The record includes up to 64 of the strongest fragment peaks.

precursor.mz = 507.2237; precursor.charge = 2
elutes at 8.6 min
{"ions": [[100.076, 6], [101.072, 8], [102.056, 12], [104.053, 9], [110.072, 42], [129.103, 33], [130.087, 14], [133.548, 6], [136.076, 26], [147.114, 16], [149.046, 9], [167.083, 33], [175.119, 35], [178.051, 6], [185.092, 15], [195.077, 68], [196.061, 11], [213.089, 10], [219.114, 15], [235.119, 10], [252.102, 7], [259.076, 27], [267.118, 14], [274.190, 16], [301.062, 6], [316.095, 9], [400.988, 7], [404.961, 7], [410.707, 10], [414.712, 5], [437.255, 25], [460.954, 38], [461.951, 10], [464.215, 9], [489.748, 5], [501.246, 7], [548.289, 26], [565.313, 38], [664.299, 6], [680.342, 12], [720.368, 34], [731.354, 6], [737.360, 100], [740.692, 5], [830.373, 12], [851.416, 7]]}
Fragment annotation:
175.119 → y1 +R
274.190 → y2 +V
437.255 → y3 +Y
565.313 → y4 +Q
680.342 → y5 +D
737.360 → y6 +G
548.289 → y4-NH3
213.089 → b2-CH4SO
259.076 → b2-H2O
316.095 → b3-H2O
102.056 → a1
101.072 → immonium Q
104.053 → immonium M
136.076 → immonium Y
Call: EM(ox)GDQYVR
Estimated probability: 99%
Modifications: oxidation on M2 | Calculated monoisotopic mass: 1012.4284 Da | Share of listed intensity explained: 43% | Bond coverage: 6 of 7 | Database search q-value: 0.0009 | Protein: Succinate dehydrogenase assembly factor 3, mitochondrial (SDH7, Q04401) | Position in protein: 43-50 | Taxon: Saccharomyces cerevisiae | Precursor neutral mass: 1012.433 Da

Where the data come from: Sample source (organism): Saccharomyces cerevisiae. Digestion of the proteins employed trypsin. MS/MS fragmentation: HCD.